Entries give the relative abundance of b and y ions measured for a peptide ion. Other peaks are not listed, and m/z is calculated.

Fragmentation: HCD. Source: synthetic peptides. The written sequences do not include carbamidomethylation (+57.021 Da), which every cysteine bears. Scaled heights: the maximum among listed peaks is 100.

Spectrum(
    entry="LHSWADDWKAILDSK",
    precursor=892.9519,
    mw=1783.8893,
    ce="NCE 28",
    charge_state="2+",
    peaks=[(147.113, 9, "y1"), (234.145, 32, "y2"), (251.150, 100, "b2"), (338.182, 35, "b3"), (349.172, 23, "y3"), (462.256, 28, "y4"), (575.340, 10, "y5"), (595.299, 11, "b5"), (646.377, 22, "y6"), (767.880, 39, "y13++"), (776.383, 23, "b13++"), (825.353, 19, "b7"), (836.410, 42, "y14++"), (960.551, 22, "y8"), (1075.578, 16, "y9"), (1190.605, 13, "y10"), (1261.642, 33, "y11"), (1323.648, 9, "b11"), (1447.722, 34, "y12"), (1534.754, 63, "y13"), (1551.759, 15, "b13")]
)

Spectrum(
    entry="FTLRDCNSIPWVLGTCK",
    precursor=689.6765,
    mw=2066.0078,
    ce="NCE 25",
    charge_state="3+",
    peaks=[(454.208, 3, "b7++"), (465.213, 9, "y4"), (480.752, 75, "y8++"), (497.724, 19, "b8++"), (554.266, 3, "b9++"), (578.297, 11, "y5"), (677.365, 10, "y6"), (863.444, 6, "y7"), (907.409, 2, "b7"), (960.497, 100, "y8"), (994.441, 24, "b8"), (1107.525, 40, "b9")]
)

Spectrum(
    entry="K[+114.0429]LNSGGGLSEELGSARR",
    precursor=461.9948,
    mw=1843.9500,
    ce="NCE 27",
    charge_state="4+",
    peaks=[(175.119, 2, "y1"), (273.659, 1, "y5++"), (307.666, 1, "b5++"), (330.201, 4, "y6++"), (335.509, 3, "y9+++"), (336.177, 1, "b6++"), (356.229, 3, "b2"), (364.688, 1, "b7++"), (373.204, 2, "y10+++"), (394.722, 11, "y7++"), (459.244, 18, "y8++"), (470.272, 5, "b3"), (502.760, 100, "y9++"), (546.311, 1, "y5"), (557.304, 2, "b4"), (559.302, 10, "y10++"), (587.812, 13, "y11++"), (614.326, 3, "b5"), (616.323, 27, "y12++"), (644.834, 15, "y13++"), (671.347, 3, "b6"), (688.350, 11, "y14++"), (728.369, 16, "b7"), (745.371, 2, "y15++"), (841.453, 1, "b8")]
)

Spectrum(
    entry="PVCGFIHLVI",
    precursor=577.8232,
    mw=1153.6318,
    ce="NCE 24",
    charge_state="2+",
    peaks=[(132.102, 3, "y1"), (197.128, 20, "b2"), (231.170, 9, "y2"), (344.254, 2, "y3"), (357.159, 8, "b3"), (406.200, 34, "b7++"), (462.742, 89, "b8++"), (479.763, 1, "y8++"), (481.313, 6, "y4"), (512.276, 100, "b9++"), (529.297, 3, "y9++"), (561.249, 3, "b5"), (594.397, 2, "y5"), (674.333, 6, "b6"), (798.487, 6, "y7"), (811.392, 11, "b7"), (924.476, 11, "b8"), (958.518, 34, "y8"), (1023.544, 3, "b9"), (1057.586, 5, "y9")]
)

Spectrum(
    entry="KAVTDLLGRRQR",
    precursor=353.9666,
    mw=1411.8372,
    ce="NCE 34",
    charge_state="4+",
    peaks=[(175.119, 45, "y1"), (200.139, 2, "b2"), (258.145, 1, "b5++"), (299.208, 3, "b3"), (300.195, 38, "y7+++"), (303.178, 8, "y2"), (336.704, 12, "y5++"), (371.229, 6, "b7++"), (372.220, 17, "y9+++"), (393.246, 22, "y6++"), (405.242, 14, "y10+++"), (428.921, 9, "y11+++"), (449.788, 41, "y7++"), (459.279, 5, "y3"), (477.790, 4, "b9++"), (507.302, 27, "y8++"), (515.282, 5, "b5"), (555.841, 2, "b10++"), (557.826, 100, "y9++"), (607.360, 12, "y10++")]
)

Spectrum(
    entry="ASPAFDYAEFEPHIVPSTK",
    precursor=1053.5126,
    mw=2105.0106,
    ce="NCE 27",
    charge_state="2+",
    peaks=[(147.113, 2, "y1"), (159.076, 2, "b2"), (248.160, 4, "y2"), (256.129, 5, "b3"), (327.166, 13, "b4"), (335.193, 4, "y3"), (432.245, 100, "y4"), (474.235, 9, "b5"), (531.314, 34, "y5"), (589.262, 5, "b6"), (644.398, 4, "y6"), (752.325, 8, "b7"), (759.385, 3, "y13++"), (781.457, 3, "y7"), (816.899, 3, "y14++"), (823.362, 9, "b8"), (878.509, 43, "y8"), (890.433, 10, "y15++"), (952.405, 8, "b9"), (974.478, 65, "y17++"), (1007.552, 15, "y9"), (1017.994, 3, "y18++"), (1099.473, 4, "b10"), (1154.620, 19, "y10"), (1228.516, 6, "b11"), (1283.663, 21, "y11"), (1354.700, 24, "y12"), (1462.627, 4, "b13"), (1517.763, 20, "y13"), (1575.711, 10, "b14"), (1632.790, 15, "y14"), (1674.780, 21, "b15"), (1779.859, 3, "y15"), (1850.896, 2, "y16")]
)

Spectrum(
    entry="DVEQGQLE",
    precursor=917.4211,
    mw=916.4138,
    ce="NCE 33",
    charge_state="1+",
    peaks=[(148.060, 22, "y1"), (215.103, 100, "b2"), (261.145, 52, "y2"), (344.145, 68, "b3"), (389.203, 5, "y3"), (472.204, 27, "b4"), (529.225, 41, "b5"), (574.283, 5, "y5"), (657.284, 12, "b6"), (770.368, 8, "b7")]
)

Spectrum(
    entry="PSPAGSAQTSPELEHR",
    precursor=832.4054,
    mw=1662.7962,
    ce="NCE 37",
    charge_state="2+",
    peaks=[(175.119, 37, "y1"), (185.092, 37, "b2"), (312.178, 71, "y2"), (353.182, 8, "b4"), (441.220, 16, "y3"), (554.305, 29, "y4"), (568.273, 3, "b7"), (683.347, 3, "y5"), (740.363, 35, "y14++"), (780.400, 93, "y6"), (783.879, 3, "y15++"), (867.432, 67, "y7"), (968.480, 100, "y8"), (1096.538, 64, "y9"), (1167.575, 58, "y10"), (1254.607, 40, "y11"), (1311.629, 79, "y12"), (1382.666, 39, "y13"), (1479.719, 26, "y14")]
)

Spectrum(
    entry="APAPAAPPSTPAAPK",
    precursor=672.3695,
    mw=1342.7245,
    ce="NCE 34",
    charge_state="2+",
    peaks=[(147.113, 25, "y1"), (169.097, 94, "b2"), (240.134, 100, "b3"), (244.166, 41, "y2"), (315.203, 19, "y3"), (337.187, 26, "b4"), (384.716, 4, "y8++"), (408.224, 20, "b5"), (433.243, 17, "y9++"), (479.261, 17, "b6"), (483.293, 23, "y5"), (504.280, 12, "y11++"), (552.806, 4, "y12++"), (584.340, 4, "y6"), (588.325, 4, "y13++"), (671.372, 3, "y7"), (673.367, 97, "b8"), (768.425, 26, "y8"), (861.446, 5, "b10"), (865.478, 53, "y9"), (936.515, 11, "y10"), (1007.552, 13, "y11"), (1104.605, 10, "y12")]
)

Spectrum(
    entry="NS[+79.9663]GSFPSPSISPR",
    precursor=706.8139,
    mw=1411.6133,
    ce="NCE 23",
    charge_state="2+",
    peaks=[(272.172, 5, "y2"), (282.049, 4, "b2"), (339.070, 2, "b3"), (359.204, 16, "y3"), (420.732, 3, "y8++"), (426.102, 10, "b4"), (494.267, 4, "y9++"), (573.170, 7, "b5"), (656.373, 20, "y6"), (743.405, 6, "y7"), (757.255, 4, "b7"), (840.457, 100, "y8"), (987.526, 21, "y9"), (1054.424, 3, "b10"), (1074.558, 3, "y10"), (1131.579, 3, "y11")]
)

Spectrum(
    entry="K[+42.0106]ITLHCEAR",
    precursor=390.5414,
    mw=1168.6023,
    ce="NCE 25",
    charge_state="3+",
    peaks=[(175.119, 3, "y1"), (246.156, 5, "y2"), (268.118, 2, "y4++"), (284.197, 9, "b2"), (318.197, 6, "b5++"), (336.648, 65, "y5++"), (375.199, 7, "y3"), (385.245, 7, "b3"), (393.190, 18, "y6++"), (443.714, 100, "y7++"), (498.329, 3, "b4"), (500.256, 46, "y8++"), (535.229, 40, "y4"), (672.288, 22, "y5"), (785.372, 5, "y6")]
)

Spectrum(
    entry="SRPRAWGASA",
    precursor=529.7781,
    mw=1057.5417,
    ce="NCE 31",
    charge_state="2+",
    peaks=[(177.087, 52, "y2"), (244.140, 32, "b2"), (248.124, 4, "y3"), (284.669, 4, "b5++"), (377.709, 5, "b6++"), (406.220, 5, "b7++"), (408.212, 4, "y8++"), (441.738, 9, "b8++"), (485.254, 22, "b9++"), (491.225, 6, "y5"), (497.294, 6, "b4"), (815.416, 100, "y8")]
)